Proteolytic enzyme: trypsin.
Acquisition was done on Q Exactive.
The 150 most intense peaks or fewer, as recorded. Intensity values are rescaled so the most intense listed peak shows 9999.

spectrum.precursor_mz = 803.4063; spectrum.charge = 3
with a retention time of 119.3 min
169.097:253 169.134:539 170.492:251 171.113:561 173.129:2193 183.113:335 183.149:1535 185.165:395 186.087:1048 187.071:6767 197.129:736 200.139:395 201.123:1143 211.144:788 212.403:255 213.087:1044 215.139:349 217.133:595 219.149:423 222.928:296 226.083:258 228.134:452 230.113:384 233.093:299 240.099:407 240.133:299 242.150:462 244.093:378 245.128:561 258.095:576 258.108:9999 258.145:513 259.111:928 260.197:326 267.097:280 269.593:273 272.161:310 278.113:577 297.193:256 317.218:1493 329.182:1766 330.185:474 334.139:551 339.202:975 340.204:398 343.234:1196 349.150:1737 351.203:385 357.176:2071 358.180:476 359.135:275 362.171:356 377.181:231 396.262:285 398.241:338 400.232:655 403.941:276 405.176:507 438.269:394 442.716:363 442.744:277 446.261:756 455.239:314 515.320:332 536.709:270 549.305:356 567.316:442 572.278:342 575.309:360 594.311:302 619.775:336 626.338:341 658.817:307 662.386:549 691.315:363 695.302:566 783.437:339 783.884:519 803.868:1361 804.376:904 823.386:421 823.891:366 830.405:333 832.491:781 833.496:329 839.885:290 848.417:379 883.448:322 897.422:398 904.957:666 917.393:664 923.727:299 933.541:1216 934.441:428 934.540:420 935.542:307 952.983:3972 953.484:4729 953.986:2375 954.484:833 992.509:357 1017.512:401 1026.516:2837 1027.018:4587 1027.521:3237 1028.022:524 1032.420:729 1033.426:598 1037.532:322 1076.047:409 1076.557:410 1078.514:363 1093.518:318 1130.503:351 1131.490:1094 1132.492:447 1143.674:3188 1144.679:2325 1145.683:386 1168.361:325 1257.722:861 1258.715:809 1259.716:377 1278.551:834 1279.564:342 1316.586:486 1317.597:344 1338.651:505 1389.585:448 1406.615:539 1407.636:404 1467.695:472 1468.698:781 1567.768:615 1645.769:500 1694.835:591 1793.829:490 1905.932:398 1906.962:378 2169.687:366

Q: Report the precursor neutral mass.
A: Subtract 1.00728 from the m/z and multiply the result by 3: 2407.197 Da.

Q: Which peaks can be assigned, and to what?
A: 260.197 y2 +IK | 317.218 y3 +G | 446.261 y4 +E | 934.441 y8 | 1338.651 y11 +FTR | 1467.695 y12 +E | 783.884 y13^2+ +V | 1694.835 y14 +Q | 952.983 y16^2+ +PI | 1026.516 y17^2+ +F | 1076.047 y18^2+ +V | 187.071 b2 +DA | 258.108 b3 +A | 357.176 b4 +V | 1017.512 y17-H2O^2+ | 240.099 b3-H2O | 230.113 a3 | 329.182 a4 | 242.150 AAV internal | 339.202 PIQ internal | 438.269 PIQV internal | 567.316 PIQVE internal | 259.111 b3 iso1 | 330.185 a4 iso1 | 340.204 PIQ internal iso1 | 358.180 b4 iso1 | 953.484 y16^2+ iso1 | 953.986 y16^2+ iso2 | 954.484 y16^2+ iso3 | 1027.018 y17^2+ iso1 | 1027.521 y17^2+ iso2 | 1028.022 y17^2+ iso3 | 1076.557 y18^2+ iso1 | 1468.698 y12 iso1

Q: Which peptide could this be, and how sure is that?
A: DAAVFPIQVEFTRETEEEGIK, probability 99%

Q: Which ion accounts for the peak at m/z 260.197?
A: For m/z 260.197, the assignment is y2: the last 2 residues (IK), charge 1+.

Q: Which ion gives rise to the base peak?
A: The ion at m/z 258.108 is b3, corresponding to the first 3 residues (DAA), charge 1+.

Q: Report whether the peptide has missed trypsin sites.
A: The sequence shows 1: after R13.

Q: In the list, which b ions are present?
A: b2, b3 and b4.